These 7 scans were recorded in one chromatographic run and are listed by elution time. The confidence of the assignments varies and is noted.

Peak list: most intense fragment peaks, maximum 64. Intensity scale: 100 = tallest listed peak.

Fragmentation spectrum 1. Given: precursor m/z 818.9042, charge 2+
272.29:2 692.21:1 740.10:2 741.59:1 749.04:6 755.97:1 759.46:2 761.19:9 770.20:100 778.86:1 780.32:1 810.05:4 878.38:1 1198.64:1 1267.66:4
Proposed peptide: [TMT6plex]-QASATAPGRES[Phospho]PR
Confidence: highly likely
Runners-up: none in contention
Fragment matches:
272.29 2 y2+
692.21 1 n/a
740.10 2 n/a
741.59 1 n/a
749.04 6 n/a
755.97 1 n/a
759.46 2 b6+
761.19 9 n/a
770.20 100 precursor-H3PO4++
778.86 1 n/a
780.32 1 y7-H3PO4+
810.05 4 precursor-H2O++
878.38 1 n/a
1198.64 1 b10+
1267.66 4 b11-H3PO4+

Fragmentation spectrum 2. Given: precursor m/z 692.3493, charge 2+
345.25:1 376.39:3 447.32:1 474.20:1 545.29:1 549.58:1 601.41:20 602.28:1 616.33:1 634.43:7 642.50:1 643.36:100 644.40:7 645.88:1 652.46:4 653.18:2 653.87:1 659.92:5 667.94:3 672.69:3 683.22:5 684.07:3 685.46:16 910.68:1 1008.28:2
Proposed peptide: [TMT6plex]-DEAAS[Phospho]PGAK[TMT6plex]
Confidence: almost certain
Runners-up: none in contention
Fragment matches:
345.25 1 b1+
376.39 3 y1+
447.32 1 y2+
474.20 1 n/a
545.29 1 b3+
549.58 1 n/a
601.41 20 y4+
602.28 1 y4+ M+1
616.33 1 b4+
634.43 7 n/a
642.50 1 n/a
643.36 100 precursor-H3PO4++
644.40 7 n/a
645.88 1 n/a
652.46 4 n/a
653.18 2 n/a
653.87 1 n/a
659.92 5 n/a
667.94 3 n/a
672.69 3 n/a
683.22 5 precursor-H2O++
684.07 3 n/a
685.46 16 b5-H3PO4+
910.68 1 n/a
1008.28 2 n/a

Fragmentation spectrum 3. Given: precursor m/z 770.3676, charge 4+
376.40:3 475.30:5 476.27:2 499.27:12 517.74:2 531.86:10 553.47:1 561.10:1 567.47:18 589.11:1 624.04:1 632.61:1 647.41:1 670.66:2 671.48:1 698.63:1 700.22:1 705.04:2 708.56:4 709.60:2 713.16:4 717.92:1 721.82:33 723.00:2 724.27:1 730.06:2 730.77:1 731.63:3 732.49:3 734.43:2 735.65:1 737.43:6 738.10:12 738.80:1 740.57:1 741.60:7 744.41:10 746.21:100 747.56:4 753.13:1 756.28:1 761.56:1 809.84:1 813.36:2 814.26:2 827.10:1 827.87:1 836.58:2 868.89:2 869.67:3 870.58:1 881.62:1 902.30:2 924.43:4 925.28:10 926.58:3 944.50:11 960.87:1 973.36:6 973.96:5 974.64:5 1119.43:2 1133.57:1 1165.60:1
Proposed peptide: [TMT6plex]-HQEETAHAPGQPLHC[Carbamidomethyl]STGS[Phospho]PGDVK[TMT6plex]
Confidence: more likely than not
Runners-up: [TMT6plex]-HQEETAHAPGQPLHC[Carbamidomethyl]S[Phospho]TGSPGDVK[TMT6plex] (less likely); [TMT6plex]-HQEETAHAPGQPLHC[Carbamidomethyl]ST[Phospho]GSPGDVK[TMT6plex] (less likely)
The site of the modification is ambiguous.
Fragment matches, assuming the first:
376.40 3 y1+
475.30 5 y2+
476.27 2 n/a
499.27 12 b12-H2O+++ or b12-NH3+++
517.74 2 n/a
531.86 10 b7++
553.47 1 n/a
561.10 1 n/a
567.47 18 b8++
589.11 1 n/a
624.04 1 n/a
632.61 1 n/a
647.41 1 n/a
670.66 2 n/a
671.48 1 n/a
698.63 1 n/a
700.22 1 n/a
705.04 2 n/a
708.56 4 b11++
709.60 2 n/a
713.16 4 n/a
717.92 1 n/a
721.82 33 n/a
723.00 2 n/a
724.27 1 n/a
730.06 2 n/a
730.77 1 n/a
731.63 3 n/a
732.49 3 n/a
734.43 2 n/a
735.65 1 n/a
737.43 6 n/a
738.10 12 n/a
738.80 1 n/a
740.57 1 n/a
741.60 7 n/a
744.41 10 y5+
746.21 100 precursor-H3PO4++++
747.56 4 n/a
753.13 1 n/a
756.28 1 n/a
761.56 1 n/a
809.84 1 n/a
813.36 2 n/a
814.26 2 n/a
827.10 1 n/a
827.87 1 n/a
836.58 2 n/a
868.89 2 n/a
869.67 3 n/a
870.58 1 n/a
881.62 1 n/a
902.30 2 n/a
924.43 4 y16-H3PO4++
925.28 10 b6+ or y15++
926.58 3 n/a
944.50 11 n/a
960.87 1 n/a
973.36 6 y16++
973.96 5 n/a
974.64 5 n/a
1119.43 2 b19-H3PO4++
1133.57 1 n/a
1165.60 1 n/a

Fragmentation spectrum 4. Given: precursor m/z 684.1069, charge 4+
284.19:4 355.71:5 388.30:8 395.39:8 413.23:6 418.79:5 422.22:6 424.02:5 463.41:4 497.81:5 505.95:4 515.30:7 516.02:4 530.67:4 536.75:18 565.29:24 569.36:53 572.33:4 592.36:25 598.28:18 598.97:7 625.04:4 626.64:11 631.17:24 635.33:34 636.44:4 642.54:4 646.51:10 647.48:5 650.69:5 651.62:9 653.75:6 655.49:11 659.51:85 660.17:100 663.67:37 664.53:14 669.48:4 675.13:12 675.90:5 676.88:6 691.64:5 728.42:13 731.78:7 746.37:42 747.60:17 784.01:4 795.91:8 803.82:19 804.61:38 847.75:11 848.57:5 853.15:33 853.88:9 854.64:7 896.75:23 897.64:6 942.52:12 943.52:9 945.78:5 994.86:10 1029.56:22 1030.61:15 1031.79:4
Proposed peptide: [TMT6plex]-GTPSSSPVSPQES[Phospho]PK[TMT6plex]HESK[TMT6plex]
Confidence: almost certain
Runners-up: none in contention
Fragment matches:
284.19 4 n/a
355.71 5 n/a
388.30 8 b2+
395.39 8 n/a
413.23 6 n/a
418.79 5 n/a
422.22 6 n/a
424.02 5 n/a
463.41 4 y2+
497.81 5 n/a
505.95 4 n/a
515.30 7 b9++
516.02 4 n/a
530.67 4 n/a
536.75 18 n/a
565.29 24 n/a
569.36 53 y10+++
572.33 4 b4+
592.36 25 y3+
598.28 18 y11+++
598.97 7 n/a
625.04 4 n/a
626.64 11 n/a
631.17 24 y12+++
635.33 34 n/a
636.44 4 n/a
642.54 4 n/a
646.51 10 n/a
647.48 5 n/a
650.69 5 n/a
651.62 9 n/a
653.75 6 n/a
655.49 11 n/a
659.51 85 n/a
660.17 100 n/a
663.67 37 y13+++
664.53 14 n/a
669.48 4 n/a
675.13 12 n/a
675.90 5 n/a
676.88 6 n/a
691.64 5 n/a
728.42 13 b6-H2O+
731.78 7 n/a
746.37 42 b6+
747.60 17 n/a
784.01 4 n/a
795.91 8 n/a
803.82 19 n/a
804.61 38 y9++
847.75 11 y11-H3PO4++
848.57 5 n/a
853.15 33 y10++
853.88 9 n/a
854.64 7 n/a
896.75 23 y11++
897.64 6 n/a
942.52 12 b8+
943.52 9 b8+ M+1
945.78 5 n/a
994.86 10 y13++
1029.56 22 b9+
1030.61 15 b9+ M+1
1031.79 4 n/a

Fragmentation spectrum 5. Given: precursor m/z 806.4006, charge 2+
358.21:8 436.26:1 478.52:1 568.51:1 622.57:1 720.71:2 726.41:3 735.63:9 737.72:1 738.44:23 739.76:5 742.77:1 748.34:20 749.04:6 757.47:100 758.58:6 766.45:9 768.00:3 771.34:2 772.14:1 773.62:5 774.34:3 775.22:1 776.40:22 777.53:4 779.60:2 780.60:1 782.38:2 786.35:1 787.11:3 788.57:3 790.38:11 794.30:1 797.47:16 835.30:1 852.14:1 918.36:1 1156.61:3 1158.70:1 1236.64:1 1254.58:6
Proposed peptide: [TMT6plex]-QPLTS[Phospho]PGSVSSSR
Confidence: more likely than not
Runners-up: [TMT6plex]-QPLT[Phospho]SPGSVSSSR (less likely)
The site of the modification is ambiguous.
Fragment matches, assuming the first:
358.21 8 b1+
436.26 1 y4+
478.52 1 n/a
568.51 1 n/a
622.57 1 n/a
720.71 2 n/a
726.41 3 n/a
735.63 9 n/a
737.72 1 n/a
738.44 23 b5-H3PO4+
739.76 5 n/a
742.77 1 n/a
748.34 20 n/a
749.04 6 n/a
757.47 100 precursor-H3PO4++
758.58 6 n/a
766.45 9 n/a
768.00 3 n/a
771.34 2 n/a
772.14 1 n/a
773.62 5 n/a
774.34 3 n/a
775.22 1 n/a
776.40 22 y8+
777.53 4 y8+ M+1
779.60 2 n/a
780.60 1 n/a
782.38 2 n/a
786.35 1 n/a
787.11 3 n/a
788.57 3 n/a
790.38 11 n/a
794.30 1 n/a
797.47 16 precursor-H2O++
835.30 1 n/a
852.14 1 n/a
918.36 1 n/a
1156.61 3 y12-H3PO4+
1158.70 1 n/a
1236.64 1 n/a
1254.58 6 y12+

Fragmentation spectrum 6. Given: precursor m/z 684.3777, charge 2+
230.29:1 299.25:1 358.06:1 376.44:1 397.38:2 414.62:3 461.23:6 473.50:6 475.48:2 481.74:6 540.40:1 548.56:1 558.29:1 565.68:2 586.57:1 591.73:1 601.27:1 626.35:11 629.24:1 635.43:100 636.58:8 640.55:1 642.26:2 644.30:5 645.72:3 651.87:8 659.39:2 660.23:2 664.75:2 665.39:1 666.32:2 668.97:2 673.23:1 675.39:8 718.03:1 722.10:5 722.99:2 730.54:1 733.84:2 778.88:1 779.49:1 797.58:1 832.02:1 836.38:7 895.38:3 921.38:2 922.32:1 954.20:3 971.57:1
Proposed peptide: [TMT6plex]-S[Phospho]HTFLPK[TMT6plex]
Confidence: more likely than not
Runners-up: none in contention
Fragment matches:
230.29 1 n/a
299.25 1 n/a
358.06 1 n/a
376.44 1 n/a
397.38 2 n/a
414.62 3 n/a
461.23 6 n/a
473.50 6 y2+
475.48 2 n/a
481.74 6 n/a
540.40 1 n/a
548.56 1 n/a
558.29 1 n/a
565.68 2 n/a
586.57 1 n/a
591.73 1 n/a
601.27 1 n/a
626.35 11 n/a
629.24 1 n/a
635.43 100 n/a
636.58 8 n/a
640.55 1 n/a
642.26 2 n/a
644.30 5 n/a
645.72 3 n/a
651.87 8 n/a
659.39 2 n/a
660.23 2 n/a
664.75 2 n/a
665.39 1 n/a
666.32 2 n/a
668.97 2 n/a
673.23 1 n/a
675.39 8 n/a
718.03 1 n/a
722.10 5 n/a
722.99 2 n/a
730.54 1 n/a
733.84 2 n/a
778.88 1 n/a
779.49 1 n/a
797.58 1 b5-H3PO4+
832.02 1 n/a
836.38 7 n/a
895.38 3 b5+
921.38 2 n/a
922.32 1 n/a
954.20 3 n/a
971.57 1 n/a

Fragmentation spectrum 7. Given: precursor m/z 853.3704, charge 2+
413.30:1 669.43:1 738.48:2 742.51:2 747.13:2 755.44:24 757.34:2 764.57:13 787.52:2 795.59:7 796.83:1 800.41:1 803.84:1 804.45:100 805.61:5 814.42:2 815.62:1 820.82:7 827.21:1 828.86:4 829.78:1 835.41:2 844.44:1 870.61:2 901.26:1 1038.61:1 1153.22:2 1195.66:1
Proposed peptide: [TMT6plex]-GGS[Phospho]SAS[Phospho]LHNSLMR
Confidence: more likely than not
Runners-up: [TMT6plex]-GGS[Phospho]S[Phospho]ASLHNSLMR (less likely); [TMT6plex]-GGSS[Phospho]AS[Phospho]LHNSLMR (less likely)
The site of the modification is ambiguous.
Fragment matches, assuming the first:
413.30 1 b3-H3PO4+
669.43 1 n/a
738.48 2 b6-H3PO4+
742.51 2 n/a
747.13 2 n/a
755.44 24 n/a
757.34 2 y6+
764.57 13 n/a
787.52 2 n/a
795.59 7 n/a
796.83 1 n/a
800.41 1 n/a
803.84 1 n/a
804.45 100 precursor-H3PO4++
805.61 5 n/a
814.42 2 n/a
815.62 1 n/a
820.82 7 n/a
827.21 1 n/a
828.86 4 n/a
829.78 1 n/a
835.41 2 n/a
844.44 1 n/a
870.61 2 y7+
901.26 1 n/a
1038.61 1 n/a
1153.22 2 n/a
1195.66 1 n/a

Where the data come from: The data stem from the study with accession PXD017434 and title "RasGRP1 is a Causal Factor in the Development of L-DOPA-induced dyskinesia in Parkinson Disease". The biological material was derived from Mus musculus. The study asks how striatal RasGRP1 contributes to L-DOPA-induced dyskinesia in a 6-hydroxydopamine lesioned mouse model of Parkinson disease. Striatum from wild type and RasGRP1 knockout mice treated with L-DOPA was analysed by TMT-labelled phosphoproteomics, with both genotypes multiplexed in each plex. Protein cleavage by trypsin. Instrument: Orbitrap Fusion; fragmentation: CID. Fragment m/z values are accurate only to about 0.5.